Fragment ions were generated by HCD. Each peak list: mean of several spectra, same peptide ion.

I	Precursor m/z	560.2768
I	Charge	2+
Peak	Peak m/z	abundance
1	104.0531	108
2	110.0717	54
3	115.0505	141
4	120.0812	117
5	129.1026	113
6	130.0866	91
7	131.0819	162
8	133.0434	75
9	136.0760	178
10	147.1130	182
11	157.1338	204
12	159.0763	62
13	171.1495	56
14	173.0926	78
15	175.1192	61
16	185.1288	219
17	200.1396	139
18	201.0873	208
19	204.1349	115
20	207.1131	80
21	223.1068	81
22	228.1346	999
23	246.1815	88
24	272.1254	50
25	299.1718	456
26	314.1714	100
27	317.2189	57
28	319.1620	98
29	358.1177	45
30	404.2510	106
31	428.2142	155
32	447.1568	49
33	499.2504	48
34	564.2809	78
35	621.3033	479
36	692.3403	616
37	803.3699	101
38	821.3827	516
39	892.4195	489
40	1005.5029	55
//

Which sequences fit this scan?
[+43.0058]-ALAEAGC[+57.0215]SAVK
Certainty: 0.99
Lower-ranked matches: none in contention

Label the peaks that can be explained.
b_2 228.1346, y_7 692.3403, y_8 821.3827, y_9 892.4195, y_6 621.3033, b_3 299.1718, internal-LA 185.1288, internal-AE 201.0873, internal-LA-CO 157.1338, y_1 147.1130, internal-SA-CO 131.0819, b_4 428.2142, b_1 115.0505, a_2 200.1396, y_1-H2O 129.1026, y_4 404.2510, y_8-H2O 803.3699, internal-LAE 314.1714, y_1-NH3 130.0866, y_2 246.1815, internal-AE-CO 173.0926, y_5 564.2809, immonium C(cam) 133.0434, internal-SA 159.0763, y_3 317.2189, y_10 1005.5029, internal-AEA 272.1254, b_5 499.2504

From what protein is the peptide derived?
Inosine-5'-monophosphate dehydrogenase (guaB, P0ADG7), residues 286 to 296.

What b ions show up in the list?
b1, b2, b3, b4 and b5.